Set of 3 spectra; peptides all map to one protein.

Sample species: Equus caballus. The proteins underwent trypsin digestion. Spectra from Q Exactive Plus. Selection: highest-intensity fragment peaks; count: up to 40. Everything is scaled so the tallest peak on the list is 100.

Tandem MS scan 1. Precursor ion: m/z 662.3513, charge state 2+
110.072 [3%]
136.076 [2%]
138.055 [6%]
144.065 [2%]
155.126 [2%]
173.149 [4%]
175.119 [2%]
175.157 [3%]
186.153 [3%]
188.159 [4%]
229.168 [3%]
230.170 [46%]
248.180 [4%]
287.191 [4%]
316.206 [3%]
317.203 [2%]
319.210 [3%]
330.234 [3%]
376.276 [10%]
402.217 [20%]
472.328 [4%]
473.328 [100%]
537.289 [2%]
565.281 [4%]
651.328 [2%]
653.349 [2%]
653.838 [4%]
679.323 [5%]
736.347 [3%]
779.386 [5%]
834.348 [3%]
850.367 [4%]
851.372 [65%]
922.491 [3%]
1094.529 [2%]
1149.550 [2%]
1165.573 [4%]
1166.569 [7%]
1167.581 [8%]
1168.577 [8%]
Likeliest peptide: [TMT6plex]-GDYNGDPK[TMT6plex]
Reliability: confident, 99%
Peak labels: Y immonium at 136.08; whole tag at 230.17; b1 at 287.19; y1 at 376.28; b2 at 402.22; y2 at 473.33; a3 at 537.29; b3 at 565.28; a4 at 651.33; precursor-H2O^2 at 653.35; precursor-NH3^2 at 653.84; b4 at 679.32; b5 at 736.35; b6-NH3 at 834.35; b6 at 851.37

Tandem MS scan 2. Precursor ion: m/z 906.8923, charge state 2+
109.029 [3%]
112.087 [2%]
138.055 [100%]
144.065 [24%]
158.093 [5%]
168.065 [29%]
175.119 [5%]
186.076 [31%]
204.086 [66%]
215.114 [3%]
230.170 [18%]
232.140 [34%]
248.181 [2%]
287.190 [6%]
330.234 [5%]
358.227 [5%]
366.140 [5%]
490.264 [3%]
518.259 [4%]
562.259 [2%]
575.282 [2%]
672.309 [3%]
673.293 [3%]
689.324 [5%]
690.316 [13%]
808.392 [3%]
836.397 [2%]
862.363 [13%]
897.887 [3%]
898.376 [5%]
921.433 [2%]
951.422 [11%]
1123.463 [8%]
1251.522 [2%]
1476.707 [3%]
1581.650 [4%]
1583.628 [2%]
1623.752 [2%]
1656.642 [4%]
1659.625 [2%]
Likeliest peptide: [TMT6plex]-GAC[Carbamidomethyl]GNFDGDQTNDGR
Reliability: confident, 99%
Peak labels: R-NH3 immonium at 112.09; y1-NH3 at 158.09; y1 at 175.12; y2-NH3 at 215.11; whole tag at 230.17; y2 at 232.14; b1 at 287.19; a2 at 330.23; b2 at 358.23; a3 at 490.26; b3 at 518.26; y5 at 562.26; b4 at 575.28; b5-NH3 at 672.31; y6-NH3 at 673.29; b5 at 689.32; y6 at 690.32; a6 at 808.39; b6 at 836.40; y8 at 862.36; precursor-H2O^2 at 897.89; precursor-NH3^2 at 898.38; b7 at 951.42; b9 at 1123.46; b10 at 1251.52; b13 at 1581.65

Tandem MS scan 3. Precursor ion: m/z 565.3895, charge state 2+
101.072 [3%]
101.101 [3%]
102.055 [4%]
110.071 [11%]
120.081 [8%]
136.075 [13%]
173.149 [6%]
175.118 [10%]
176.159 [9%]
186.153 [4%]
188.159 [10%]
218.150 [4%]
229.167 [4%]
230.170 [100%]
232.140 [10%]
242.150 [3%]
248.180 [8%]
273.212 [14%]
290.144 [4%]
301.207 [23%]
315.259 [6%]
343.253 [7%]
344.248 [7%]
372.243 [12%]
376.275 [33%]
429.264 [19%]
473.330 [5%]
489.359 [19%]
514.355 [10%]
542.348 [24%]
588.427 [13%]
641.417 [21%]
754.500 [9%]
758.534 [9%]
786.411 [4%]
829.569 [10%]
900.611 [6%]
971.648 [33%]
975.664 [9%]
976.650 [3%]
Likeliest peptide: [TMT6plex]-AAGIVIK[TMT6plex]
Reliability: confident, 99%
Peak labels: whole tag at 230.17; internal AGI at 242.15; a1 at 273.21; b1 at 301.21; a2 at 344.25; b2 at 372.24; y1 at 376.28; b3 at 429.26; y2 at 489.36; a4 at 514.36; b4 at 542.35; y3 at 588.43; b5 at 641.42; b6 at 754.50; y5 at 758.53; y6 at 829.57

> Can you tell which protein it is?
Fc gamma binding protein (FCGBP, A0A3Q2I7S8).